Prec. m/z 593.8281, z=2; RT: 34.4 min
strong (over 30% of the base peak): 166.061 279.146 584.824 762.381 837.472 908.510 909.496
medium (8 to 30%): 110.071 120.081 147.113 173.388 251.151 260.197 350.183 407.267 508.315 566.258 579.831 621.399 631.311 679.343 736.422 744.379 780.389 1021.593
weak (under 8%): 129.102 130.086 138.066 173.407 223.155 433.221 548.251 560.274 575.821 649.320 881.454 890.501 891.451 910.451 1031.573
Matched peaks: 147.11 [y1]; 260.20 [y2]; 407.27 [y3]; 508.32 [y4]; 621.40 [y5]; 736.42 [y6]; 837.47 [y7]; 908.51 [y8]; 1021.59 [y9]; 166.06 [b1]; 279.15 [b2]; 350.18 [b3]; 566.26 [b5]; 679.34 [b6]; 780.39 [b7]; 129.10 [y1-H2O]; 130.09 [y1-NH3]; 890.50 [y8-H2O]; 433.22 [b4-H2O]; 548.25 [b5-H2O]; 762.38 [b7-H2O]; 138.07 [a1]; 251.15 [a2]; 584.82 [parent-H2O²⁺]; 110.07 [H immonium]; 120.08 [F immonium]
Sequence: [Formyl]-HIATDLTFIK (0.90)
PTMs: formylation on the N-terminus | Theoretical neutral mass: 1185.6394 Da | Precursor mass error: +1.9 ppm | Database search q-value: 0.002 | Protein: Putative ABC transporter-binding protein (FEAC_27220, A0A0D8FQH5) | Species: Ferrimicrobium acidiphilum | Order not shown by the fragments: none

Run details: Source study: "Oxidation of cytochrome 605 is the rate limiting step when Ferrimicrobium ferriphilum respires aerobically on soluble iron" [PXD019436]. The material is from Ferrimicrobium acidiphilum DSM 19497. Sample conditions: run type: fraction series; strain: DSM 19497; material: cells; fraction: basic reverse phase fraction 11. The protease used was trypsin. The fragmentation method was HCD, and the measurements were made on Orbitrap Fusion.